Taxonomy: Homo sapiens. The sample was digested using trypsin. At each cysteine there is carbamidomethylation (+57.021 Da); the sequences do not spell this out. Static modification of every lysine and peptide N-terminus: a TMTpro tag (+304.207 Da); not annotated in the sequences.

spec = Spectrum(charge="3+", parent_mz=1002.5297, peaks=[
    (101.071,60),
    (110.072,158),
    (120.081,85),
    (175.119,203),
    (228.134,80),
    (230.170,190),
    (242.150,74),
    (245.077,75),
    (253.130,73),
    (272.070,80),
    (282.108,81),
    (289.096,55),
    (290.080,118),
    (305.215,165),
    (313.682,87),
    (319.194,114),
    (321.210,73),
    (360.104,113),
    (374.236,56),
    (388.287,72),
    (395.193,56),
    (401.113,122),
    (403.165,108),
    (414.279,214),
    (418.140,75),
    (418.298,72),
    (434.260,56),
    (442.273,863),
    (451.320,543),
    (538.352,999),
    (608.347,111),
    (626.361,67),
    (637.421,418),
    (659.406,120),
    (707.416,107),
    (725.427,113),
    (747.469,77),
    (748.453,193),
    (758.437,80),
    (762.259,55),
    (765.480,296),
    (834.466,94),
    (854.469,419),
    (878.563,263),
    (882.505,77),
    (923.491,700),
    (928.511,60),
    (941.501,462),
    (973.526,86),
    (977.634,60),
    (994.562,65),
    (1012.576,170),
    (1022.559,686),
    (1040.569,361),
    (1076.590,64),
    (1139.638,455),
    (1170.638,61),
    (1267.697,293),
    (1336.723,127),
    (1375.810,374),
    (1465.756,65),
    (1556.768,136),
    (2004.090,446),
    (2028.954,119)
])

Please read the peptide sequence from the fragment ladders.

Neutral mass 3004.567 Da (precursor m/z 1002.5297, 3+).

With water plus a proton (19.018) as the starting point, the y ladder from the C-terminus reads:
y1 451.320: +432.302 = K(+304.21)
y2 538.352: +87.032 = S
y3 637.421: +99.069 = V
y4 765.480: +128.059 = Q
y5 878.563: +113.083 = L/I
y6 977.634: +99.071 = V
y(n) 1336.723: +359.089 = a gap of unknown composition
Last y ion to whole peptide (MH+): 1668.85 = a gap of unknown composition

Starting from a proton (1.007), the b series reads from the N-terminus:
b1 442.273: +441.266 = H with the terminal +304.21
b3 626.361: +184.088 = a gap consistent with P + S
b4 725.427: +99.066 = V
b5 854.469: +129.042 = E
b6 941.501: +87.032 = S
b7 1040.569: +99.068 = V
b8 1139.638: +99.069 = V
b9 1267.697: +128.059 = Q
b11 1556.768: +289.071 = a gap consistent with C(+57.02) + E
b(n) 2028.954: +472.186 = a gap of unknown composition

Joining the ladders at b 1556.768 and y 1336.723: 113.09 = L/I

From these steps alone: H(184.088 Da)VESVVQ(289.071 Da)L(359.089 Da)VLQVSK. I and L are not distinguished.

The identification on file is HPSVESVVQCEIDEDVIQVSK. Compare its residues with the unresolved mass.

- PS: calculated 184.085, observed 184.088
- C(cam)E: calculated 289.073, observed 289.071
- DED: calculated 359.096, observed 359.089
Calculated mass 3004.567 Da; observed 3004.567 Da.

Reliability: 0.99
Fragment assignments: y1 451.320, y2 538.352, y3 637.421, y4 765.480, y5 878.563, y6 977.634, y9 1336.723, b1 442.273, b3 626.361, b3^2 313.682, b4 725.427, b5 854.469, b6 941.501, b7 1040.569, b8 1139.638, b9 1267.697, b11 1556.768, b15 2028.954, y4-H2O 747.469, y4-NH3 748.453, y4-H2O^2 374.236, b3-H2O 608.347, b4-H2O 707.416, b6-H2O 923.491, b7-H2O 1022.559, a1 414.279, a7 1012.576, internal VQ 228.134, internal IQ 242.150, internal DE 245.077, internal CE-H2O 272.070, internal QC 289.096, internal CE 290.080, internal DED 360.104, internal CEI 403.165, internal QCE 418.140, immonium Q 101.071, immonium H 110.072, intact tag 305.215